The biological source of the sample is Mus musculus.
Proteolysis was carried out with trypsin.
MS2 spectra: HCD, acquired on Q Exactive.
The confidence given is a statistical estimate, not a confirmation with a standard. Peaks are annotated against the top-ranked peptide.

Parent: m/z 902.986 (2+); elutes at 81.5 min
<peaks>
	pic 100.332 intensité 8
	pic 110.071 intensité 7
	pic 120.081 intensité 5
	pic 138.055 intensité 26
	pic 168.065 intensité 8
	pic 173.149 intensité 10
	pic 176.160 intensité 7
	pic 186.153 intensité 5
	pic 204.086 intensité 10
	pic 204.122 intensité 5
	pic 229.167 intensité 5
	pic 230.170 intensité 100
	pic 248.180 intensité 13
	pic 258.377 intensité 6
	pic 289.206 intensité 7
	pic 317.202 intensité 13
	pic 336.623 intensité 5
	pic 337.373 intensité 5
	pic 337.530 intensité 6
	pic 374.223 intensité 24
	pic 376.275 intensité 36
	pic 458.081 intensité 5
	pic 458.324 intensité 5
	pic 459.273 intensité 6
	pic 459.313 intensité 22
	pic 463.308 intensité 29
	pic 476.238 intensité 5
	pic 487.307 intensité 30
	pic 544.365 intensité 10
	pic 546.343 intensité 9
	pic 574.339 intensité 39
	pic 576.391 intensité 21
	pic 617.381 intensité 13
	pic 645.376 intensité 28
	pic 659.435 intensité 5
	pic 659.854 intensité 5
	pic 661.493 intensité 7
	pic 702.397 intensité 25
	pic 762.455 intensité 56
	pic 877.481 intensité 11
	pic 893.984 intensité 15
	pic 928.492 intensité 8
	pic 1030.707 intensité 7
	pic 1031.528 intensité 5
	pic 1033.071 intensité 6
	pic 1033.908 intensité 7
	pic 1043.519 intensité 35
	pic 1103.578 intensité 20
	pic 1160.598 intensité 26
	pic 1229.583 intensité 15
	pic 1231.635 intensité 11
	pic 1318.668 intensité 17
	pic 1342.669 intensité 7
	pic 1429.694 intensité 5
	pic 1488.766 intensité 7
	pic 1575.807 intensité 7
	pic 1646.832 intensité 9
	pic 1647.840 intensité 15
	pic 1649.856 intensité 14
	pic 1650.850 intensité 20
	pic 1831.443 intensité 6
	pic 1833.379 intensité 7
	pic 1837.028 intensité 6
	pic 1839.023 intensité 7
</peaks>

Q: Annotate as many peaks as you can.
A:
y1 +K[+229.1629]	376.275
y2 +S	463.308
y3 +L	576.391
y5 +GE	762.455
y6 +N[+0.9840]	877.481
y8 +PE	1103.578
y9 +G	1160.598
y10 +A	1231.635
y11 +S	1318.668
y13 +GL	1488.766
b1 +[+229.1629]-S	317.202
b2 +G	374.223
b3 +L	487.307
b4 +S	574.339
b5 +A	645.376
b6 +G	702.397
b8 +PE	928.492
b9 +N[+0.9840]	1043.519
b11 +GE	1229.583
b12 +L	1342.669
b13 +S	1429.694
a1	289.206
a3	459.313
a4	546.343
a5	617.381
parent-H2O++	893.984
cleaved tag	230.170

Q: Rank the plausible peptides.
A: [+229.1629]-SGLSAGPEN[+0.9840]GELSK[+229.1629] (firm)

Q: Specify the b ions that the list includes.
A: b1, b2, b3, b4, b5, b6, b8, b9, b11, b12 and b13.

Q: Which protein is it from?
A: Signal recognition particle receptor subunit alpha (Srpra, Q9DBG7), residues 192 to 205.